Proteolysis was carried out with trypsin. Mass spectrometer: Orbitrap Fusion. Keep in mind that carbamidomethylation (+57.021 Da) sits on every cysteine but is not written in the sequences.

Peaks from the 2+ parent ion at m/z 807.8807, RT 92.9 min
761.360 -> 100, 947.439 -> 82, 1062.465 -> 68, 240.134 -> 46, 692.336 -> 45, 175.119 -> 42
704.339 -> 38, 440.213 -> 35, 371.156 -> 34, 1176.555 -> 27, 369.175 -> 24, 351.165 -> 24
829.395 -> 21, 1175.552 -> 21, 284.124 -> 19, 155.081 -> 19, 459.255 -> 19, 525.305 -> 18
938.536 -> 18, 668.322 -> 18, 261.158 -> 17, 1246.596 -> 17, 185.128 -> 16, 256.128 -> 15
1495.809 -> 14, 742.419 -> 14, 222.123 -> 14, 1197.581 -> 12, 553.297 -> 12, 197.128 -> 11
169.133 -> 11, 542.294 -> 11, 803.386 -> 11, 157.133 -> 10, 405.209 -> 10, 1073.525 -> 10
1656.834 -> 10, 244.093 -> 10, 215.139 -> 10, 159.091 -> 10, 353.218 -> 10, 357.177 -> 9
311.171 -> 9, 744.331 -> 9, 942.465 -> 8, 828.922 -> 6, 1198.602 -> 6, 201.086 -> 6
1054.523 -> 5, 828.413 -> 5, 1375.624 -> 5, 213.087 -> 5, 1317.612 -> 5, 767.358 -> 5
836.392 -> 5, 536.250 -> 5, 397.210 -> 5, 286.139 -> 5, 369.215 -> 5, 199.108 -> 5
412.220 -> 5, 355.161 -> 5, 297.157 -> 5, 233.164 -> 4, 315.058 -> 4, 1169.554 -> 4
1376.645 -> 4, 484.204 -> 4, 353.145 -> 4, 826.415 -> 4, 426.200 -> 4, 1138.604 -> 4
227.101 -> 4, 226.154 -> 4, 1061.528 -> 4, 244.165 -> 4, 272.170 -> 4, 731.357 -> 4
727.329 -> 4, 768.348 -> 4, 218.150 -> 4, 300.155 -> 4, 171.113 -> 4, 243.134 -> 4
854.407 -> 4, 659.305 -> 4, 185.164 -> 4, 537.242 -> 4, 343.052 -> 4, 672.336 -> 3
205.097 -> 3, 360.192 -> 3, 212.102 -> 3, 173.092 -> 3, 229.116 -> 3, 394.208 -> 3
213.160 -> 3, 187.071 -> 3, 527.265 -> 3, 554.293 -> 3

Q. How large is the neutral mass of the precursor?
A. Applying (m/z − 1.00728) × 2 yields 1613.747 Da.

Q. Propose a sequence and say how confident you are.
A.
* (pyro)-QKEALDWGPAMTER: confident, 99%

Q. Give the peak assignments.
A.
- 175.119: y1 +R
- 405.209: y3 +TE
- 536.250: y4 +M
- 704.339: y6 +PA
- 761.360: y7 +G
- 947.439: y8 +W
- 1062.465: y9 +D
- 1175.552: y10 +L
- 1246.596: y11 +A
- 1375.624: y12 +E
- 240.134: b2 +(pyro)-QK
- 369.175: b3 +E
- 440.213: b4 +A
- 553.297: b5 +L
- 668.322: b6 +D
- 854.407: b7 +W
- 744.331: y7-NH3
- 222.123: b2-H2O
- 351.165: b3-H2O
- 836.392: b7-H2O
- 412.220: a4
- 525.305: a5
- 155.081: int. GP
- 173.092: int. EA-CO
- 201.086: int. EA
- 229.116: int. LD
- 300.155: int. ALD
- 159.091: immonium W
- 1176.555: y10 iso1
Probably co-isolated: IAIDQMLHPYAGER (2+), giving b2 185.128, b6 672.336, y6 692.336, y7 829.395, y9 1073.525